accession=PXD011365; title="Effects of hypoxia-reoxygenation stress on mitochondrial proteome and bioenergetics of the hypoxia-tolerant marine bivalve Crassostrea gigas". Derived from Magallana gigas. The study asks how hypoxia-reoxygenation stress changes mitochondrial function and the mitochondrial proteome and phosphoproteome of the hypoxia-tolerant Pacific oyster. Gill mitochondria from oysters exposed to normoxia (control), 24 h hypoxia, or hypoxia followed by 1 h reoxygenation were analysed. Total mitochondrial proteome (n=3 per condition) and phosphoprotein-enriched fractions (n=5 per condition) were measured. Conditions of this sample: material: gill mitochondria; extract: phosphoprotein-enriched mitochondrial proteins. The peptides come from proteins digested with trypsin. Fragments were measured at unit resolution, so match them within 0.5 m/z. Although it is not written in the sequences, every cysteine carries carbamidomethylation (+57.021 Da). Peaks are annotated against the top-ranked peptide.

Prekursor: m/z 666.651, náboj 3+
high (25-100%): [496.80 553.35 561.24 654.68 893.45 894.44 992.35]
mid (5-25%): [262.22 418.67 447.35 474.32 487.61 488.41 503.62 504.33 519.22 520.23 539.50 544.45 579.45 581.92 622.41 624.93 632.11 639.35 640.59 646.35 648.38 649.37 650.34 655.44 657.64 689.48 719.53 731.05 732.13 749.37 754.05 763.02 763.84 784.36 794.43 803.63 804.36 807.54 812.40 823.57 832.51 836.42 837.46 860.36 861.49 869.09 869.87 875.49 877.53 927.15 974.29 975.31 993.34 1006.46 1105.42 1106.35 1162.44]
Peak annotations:
mz,ion
262.22,y2
418.67,y7 2+
447.35,y8 2+
474.32,y4
487.61,b8-H2O 2+
496.80,b8 2+
503.62,y9 2+
539.50,y10 2+
544.45,b9-H2O 2+
553.35,b9 2+
561.24,y5
581.92,b10 2+
646.35,b11-H2O 2+
689.48,y6
719.53,b12 2+
754.05,y13-H2O 2+ or b13-H2O 2+
763.02,y13 2+ or b13 2+
812.40,b14 2+
836.42,y7
837.46,y7 isotope
869.09,b15 2+
875.49,y8-H2O
877.53,y15-H2O 2+
893.45,y8
894.44,y8 isotope
992.35,b8
993.34,b8 isotope
1006.46,y9
1105.42,b9
1106.35,b9 isotope
1162.44,b10
Peptide: EPSCWFNAIGFQSVLDK, 0.99
Modified residues: only the fixed ones | Molecular formula: C91H132N22O27S | Calculated mass: 1996.9353 Da | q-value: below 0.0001 | Species: Magallana gigas